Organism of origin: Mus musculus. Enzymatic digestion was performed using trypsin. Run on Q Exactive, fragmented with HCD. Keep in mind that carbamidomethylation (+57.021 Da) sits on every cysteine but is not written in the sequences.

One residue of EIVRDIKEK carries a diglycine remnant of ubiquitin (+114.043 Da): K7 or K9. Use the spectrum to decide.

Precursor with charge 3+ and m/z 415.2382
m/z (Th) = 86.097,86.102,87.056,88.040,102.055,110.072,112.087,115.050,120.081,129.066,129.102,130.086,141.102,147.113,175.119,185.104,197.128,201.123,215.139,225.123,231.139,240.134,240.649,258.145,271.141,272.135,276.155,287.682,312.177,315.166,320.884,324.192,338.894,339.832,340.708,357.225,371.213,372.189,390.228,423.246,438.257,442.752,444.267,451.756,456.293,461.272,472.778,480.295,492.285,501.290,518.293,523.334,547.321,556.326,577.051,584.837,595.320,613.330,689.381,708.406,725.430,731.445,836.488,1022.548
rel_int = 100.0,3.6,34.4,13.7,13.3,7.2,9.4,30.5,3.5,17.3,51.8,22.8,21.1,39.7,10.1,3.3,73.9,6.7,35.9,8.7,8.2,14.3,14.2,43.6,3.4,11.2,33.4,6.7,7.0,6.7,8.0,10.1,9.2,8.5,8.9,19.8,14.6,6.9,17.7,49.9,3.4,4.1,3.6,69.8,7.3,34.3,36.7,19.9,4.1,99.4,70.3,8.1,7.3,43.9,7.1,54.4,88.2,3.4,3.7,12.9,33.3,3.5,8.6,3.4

Putting the modification on K7 matches y1 at 147.113 and y2 at 276.155; putting it on K9 does not. The modified residue is K7: EIVRDIK(gg)EK.

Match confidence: 0.99
Assignments: {"Imm-L/I": 86.10, "Imm-D": 88.04, "a1": 102.06, "Imm-R-NH3": 112.09, "y1-H2O": 129.10, "y1-NH3": 130.09, "y1": 147.11, "a2": 215.14, "b2-H2O": 225.12, "b4-H2O++": 240.65, "y2-H2O": 258.15, "RD internal": 272.14, "y2": 276.16, "b3-H2O": 324.19, "K(gg)E internal": 372.19, "y6-H2O++": 442.75, "y6++": 451.76, "b4-H2O": 480.30, "y7-H2O++": 492.29, "y7++": 501.29, "y3": 518.29, "b5-H2O": 595.32, "b5": 613.33, "b6-H2O": 708.41}